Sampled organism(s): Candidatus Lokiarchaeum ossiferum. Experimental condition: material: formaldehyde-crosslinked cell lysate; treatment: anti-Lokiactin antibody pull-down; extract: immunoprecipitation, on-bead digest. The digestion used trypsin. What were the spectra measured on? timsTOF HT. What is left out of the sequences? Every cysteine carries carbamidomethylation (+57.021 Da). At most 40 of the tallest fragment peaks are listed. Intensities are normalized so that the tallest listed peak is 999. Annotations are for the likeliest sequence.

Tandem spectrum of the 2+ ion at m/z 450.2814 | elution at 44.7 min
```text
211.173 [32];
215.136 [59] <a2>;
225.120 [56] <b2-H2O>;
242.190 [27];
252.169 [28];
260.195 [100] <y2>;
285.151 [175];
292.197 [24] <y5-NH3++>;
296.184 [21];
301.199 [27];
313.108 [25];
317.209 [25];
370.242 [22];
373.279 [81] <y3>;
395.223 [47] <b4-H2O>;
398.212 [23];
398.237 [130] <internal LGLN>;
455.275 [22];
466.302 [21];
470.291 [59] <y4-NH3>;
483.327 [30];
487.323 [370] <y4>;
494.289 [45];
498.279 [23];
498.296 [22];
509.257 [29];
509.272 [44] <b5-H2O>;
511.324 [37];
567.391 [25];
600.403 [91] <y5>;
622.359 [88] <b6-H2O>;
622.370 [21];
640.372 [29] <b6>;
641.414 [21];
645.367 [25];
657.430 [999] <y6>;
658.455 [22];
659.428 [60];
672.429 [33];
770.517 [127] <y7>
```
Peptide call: ELGLNIIK
ID confidence: confident
Modified residues: none; Calculated mass: 898.5488 Da; Share of listed intensity explained: 73%; Bond coverage: 6 of 7; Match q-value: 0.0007; Neutral mass: 898.548 Da; Stretches of unproven order: I7-K8